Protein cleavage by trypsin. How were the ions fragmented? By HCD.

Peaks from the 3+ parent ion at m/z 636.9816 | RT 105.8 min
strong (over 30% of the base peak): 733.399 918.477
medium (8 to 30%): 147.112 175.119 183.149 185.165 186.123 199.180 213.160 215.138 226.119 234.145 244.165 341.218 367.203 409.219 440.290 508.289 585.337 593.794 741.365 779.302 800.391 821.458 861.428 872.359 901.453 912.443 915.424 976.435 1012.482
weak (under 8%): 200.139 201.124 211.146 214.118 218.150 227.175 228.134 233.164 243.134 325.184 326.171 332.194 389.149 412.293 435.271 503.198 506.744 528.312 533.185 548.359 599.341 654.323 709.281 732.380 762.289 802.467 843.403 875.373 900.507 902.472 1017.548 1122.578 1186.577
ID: EFNC[Carbamidomethyl]EVIVGQPQVAYR
Match confidence: high, 90%
Lower-ranked matches: none found
Monoisotopic mass: 1907.9200 Da; Error: +1.6 ppm; Explained intensity: 32%; Bonds covered: 7 of 15; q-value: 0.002; From protein: Elongation factor G 2 (fusA2, Q6MP77); Position in protein: 468-483; Protein's organism: Bdellovibrio bacteriovorus; Measured neutral mass: 1907.923 Da
Fragment annotation: [(733.399, "y(6)"), (918.477, "y(8)"), (508.289, "y(4)"), (901.453, "y(8)-NH3"), (367.203, "y(6)++"), (409.219, "y(3)"), (779.302, "b(6)"), (175.119, "y(1)"), (1017.548, "y(9)"), (389.149, "internal-C[Carbamidomethyl]EV"), (325.184, "internal-PQV"), (533.185, "b(4)-H2O")]